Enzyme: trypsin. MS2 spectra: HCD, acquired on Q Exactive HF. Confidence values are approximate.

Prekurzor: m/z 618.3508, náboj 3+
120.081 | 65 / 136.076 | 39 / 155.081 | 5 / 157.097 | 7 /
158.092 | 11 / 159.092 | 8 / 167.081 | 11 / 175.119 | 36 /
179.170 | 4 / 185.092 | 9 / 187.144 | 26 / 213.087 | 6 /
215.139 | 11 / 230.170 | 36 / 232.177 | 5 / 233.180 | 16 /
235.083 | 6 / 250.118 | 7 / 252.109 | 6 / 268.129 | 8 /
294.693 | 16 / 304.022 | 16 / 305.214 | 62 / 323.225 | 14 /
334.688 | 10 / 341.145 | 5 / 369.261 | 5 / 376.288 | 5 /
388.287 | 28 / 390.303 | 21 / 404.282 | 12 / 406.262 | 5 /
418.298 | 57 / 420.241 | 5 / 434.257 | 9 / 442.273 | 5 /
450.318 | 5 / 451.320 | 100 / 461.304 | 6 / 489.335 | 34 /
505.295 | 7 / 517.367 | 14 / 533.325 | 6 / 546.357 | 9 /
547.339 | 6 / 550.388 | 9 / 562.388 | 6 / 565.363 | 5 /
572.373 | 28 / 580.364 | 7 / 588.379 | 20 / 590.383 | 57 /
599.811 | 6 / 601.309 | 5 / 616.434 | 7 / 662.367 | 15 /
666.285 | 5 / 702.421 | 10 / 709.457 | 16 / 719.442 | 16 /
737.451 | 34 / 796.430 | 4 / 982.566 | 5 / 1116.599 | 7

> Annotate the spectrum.
120.081 F immonium | 157.097 internal PS-CO | 167.081 internal PS-H2O | 185.092 internal PS | 252.109 internal NH | 294.693 y2++ | 305.214 intact tag | 390.303 a1 | 418.298 b1 | 451.320 y1 | 489.335 b2 | 562.388 a3 | 572.373 b3-H2O | 588.379 y2 | 590.383 b3 | 666.285 internal PSTENH | 702.421 y3 | 709.457 a4 | 719.442 b4-H2O | 737.451 b4 | 1116.599 y7

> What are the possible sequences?
(tmtpro)-LATFPSTENHK(tmtpro) (prob. 0.99)

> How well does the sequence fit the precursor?
That is an error of -1.8 ppm, since the calculated m/z is 618.3519.

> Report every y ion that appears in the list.
y1, y2, y3 and y7.